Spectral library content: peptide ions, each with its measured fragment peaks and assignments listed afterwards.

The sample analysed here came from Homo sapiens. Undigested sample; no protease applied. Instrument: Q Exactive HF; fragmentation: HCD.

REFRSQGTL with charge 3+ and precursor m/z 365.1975
84.045 25 "imm E-H2O"
84.081 20
86.097 178 "imm L/I"
107.050 24
110.072 16
120.081 23 "imm F"
129.103 46
132.102 112 "y1"
134.060 47
135.068 149 "b2-NH3 2+"
136.076 498
155.016 21
165.055 66
202.054 38
211.206 37
238.123 17
252.874 17
286.151 19 "b2"
295.165 19 "b4 2+"
300.488 30
302.085 67
306.163 39
319.112 1000
320.095 16
334.526 46
338.680 22 "b5 2+"
346.823 16
388.712 31
402.710 32 "b6 2+"
408.710 17
417.223 88
422.707 31 "b7-NH3 2+"
431.220 85 "b7 2+"
445.734 29
458.743 16
459.233 32
459.728 66
467.747 240
472.740 74 "b8-H2O 2+"
481.744 59 "b8 2+"
How sure: near certain

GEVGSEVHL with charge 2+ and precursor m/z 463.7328
70.066 57
72.082 783 "imm V"
74.061 49
84.045 55 "imm E-H2O"
84.081 54
86.097 125 "imm L/I"
102.056 101 "imm E"
110.072 201 "imm H"
124.040 54
129.103 82 "int. VG-CO"
132.102 46 "y1"
141.066 364
157.098 87 "int. VG"
159.077 654 "a2"
183.113 80
186.088 70
187.072 1000 "b2"
201.124 46
211.911 44
219.134 46
237.135 74 "int. VH"
240.134 49 "y4-H2O 2+"
251.151 125 "y2-H2O"
269.161 760 "y2"
274.104 45 "int. GSE"
286.140 51 "b3"
360.029 77
361.027 46
361.696 62 "y7-H2O 2+"
368.230 140 "y3"
370.700 48 "y7 2+"
482.236 92
497.273 48 "y4"
510.232 211
581.306 44
584.305 141 "y5"
609.299 88
623.315 110 "y6-H2O"
641.326 618 "y6"
740.395 185 "y7"
How sure: near certain

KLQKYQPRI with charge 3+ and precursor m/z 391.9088
84.045 250 "imm Q-NH3"
84.081 556 "imm K-NH3"
86.097 1000 "imm L/I"
101.071 323 "imm Q"
102.055 162
110.072 99
122.082 128
126.055 300
129.103 421
132.102 315 "y1"
136.076 199 "imm Y"
149.023 109
154.050 277
171.077 287
189.087 831
217.082 284
301.148 102
342.666 110
348.539 132
356.162 498
385.256 268 "y3"
386.233 134 "precursor-NH3 3+"
399.208 161
411.679 121
412.180 161
413.206 164
420.685 103
421.186 118
457.765 97
458.260 139 "y7-NH3 2+"
466.251 124
470.240 130
478.252 125
478.754 260
523.312 111 "y8 2+"
530.774 106
583.258 179
676.378 172 "y5"
711.317 141
804.475 138 "y6"
How sure: near certain